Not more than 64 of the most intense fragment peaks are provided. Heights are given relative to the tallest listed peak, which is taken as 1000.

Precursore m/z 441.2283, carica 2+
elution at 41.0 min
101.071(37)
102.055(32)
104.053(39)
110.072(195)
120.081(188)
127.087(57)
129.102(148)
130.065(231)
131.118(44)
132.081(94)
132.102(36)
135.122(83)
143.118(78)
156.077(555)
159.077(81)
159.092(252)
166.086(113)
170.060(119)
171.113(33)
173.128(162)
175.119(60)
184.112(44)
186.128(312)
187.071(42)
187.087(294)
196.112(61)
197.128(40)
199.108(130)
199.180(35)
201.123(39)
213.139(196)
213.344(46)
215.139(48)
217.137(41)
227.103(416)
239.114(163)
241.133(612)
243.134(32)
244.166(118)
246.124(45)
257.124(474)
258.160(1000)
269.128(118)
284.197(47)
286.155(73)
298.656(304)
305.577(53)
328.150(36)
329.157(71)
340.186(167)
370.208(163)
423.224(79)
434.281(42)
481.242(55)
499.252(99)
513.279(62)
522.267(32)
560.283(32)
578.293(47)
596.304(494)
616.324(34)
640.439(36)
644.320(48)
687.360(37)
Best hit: WVPEITH (confidence 99%)
Modified residues: none
Molecular formula: C42H60N10O11
Theoretical neutral mass: 880.4443 Da
Precursor mass error: -2.6 ppm
Matched intensity: 53%
Bond coverage: 5 of 6
Termini: one end was not made by the enzyme
Peak labels:
a2+: 258.16
y1+: 156.08
y5+: 596.30
y2+: 257.12
int PE: 227.10
y5++: 298.66
immonium W: 159.09
immonium H: 110.07
int PEI: 340.19
y3+: 370.21
y2-H2O+: 239.11
int PE-CO: 199.11
y4+: 499.25
b2+: 286.16
y4-H2O+: 481.24
int IT: 215.14
y5-H2O+: 578.29
int VP: 197.13
immonium E: 102.06
int EI: 243.13

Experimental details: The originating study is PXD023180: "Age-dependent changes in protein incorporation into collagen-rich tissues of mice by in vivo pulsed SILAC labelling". Biological source: Mus musculus. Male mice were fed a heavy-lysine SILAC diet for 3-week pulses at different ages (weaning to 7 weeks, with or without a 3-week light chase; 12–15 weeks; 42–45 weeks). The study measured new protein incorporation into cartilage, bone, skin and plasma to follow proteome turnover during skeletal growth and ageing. The sample: treatment: pulsed SILAC heavy lysine diet. The proteins had been digested by trypsin. These are HCD spectra.